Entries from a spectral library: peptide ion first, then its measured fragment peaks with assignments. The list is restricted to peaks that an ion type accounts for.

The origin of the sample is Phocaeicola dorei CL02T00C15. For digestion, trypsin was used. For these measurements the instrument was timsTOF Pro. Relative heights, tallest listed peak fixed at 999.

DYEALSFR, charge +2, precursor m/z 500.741
251.102 385 a_2
279.098 128 b_2
293.115 60 YE internal
364.152 42 YEA internal
392.194 39 y_3-NH3
408.143 158 b_3
409.218 239 y_3
479.177 44 b_4
522.303 559 y_4
593.340 951 y_5
704.370 138 y_6-H2O
705.363 113 y_6-NH3
722.383 999 y_6
Assignment confidence: high

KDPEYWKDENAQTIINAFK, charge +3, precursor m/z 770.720
244.130 692 b_2
294.185 237 y_2
341.183 199 b_3
592.340 460 y_5
596.277 512 b_9^2
673.340 203 y_12-H2O^2
689.677 445 y_17^3
765.052 999 parent-NH3^3
806.478 365 y_7
819.367 196 b_6
839.438 511 y_14^2
947.472 258 b_7
1034.015 790 y_17^2
1091.527 442 y_18^2
Assignment confidence: high

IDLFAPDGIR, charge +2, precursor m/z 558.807
229.120 122 b_2
327.216 85 y_3-H2O
342.198 83 b_3
345.223 151 y_3
460.255 87 y_4
461.273 84 a_4
489.268 135 b_4
628.341 999 y_6
775.411 737 y_7
888.491 505 y_8
1003.523 98 y_9
Assignment confidence: high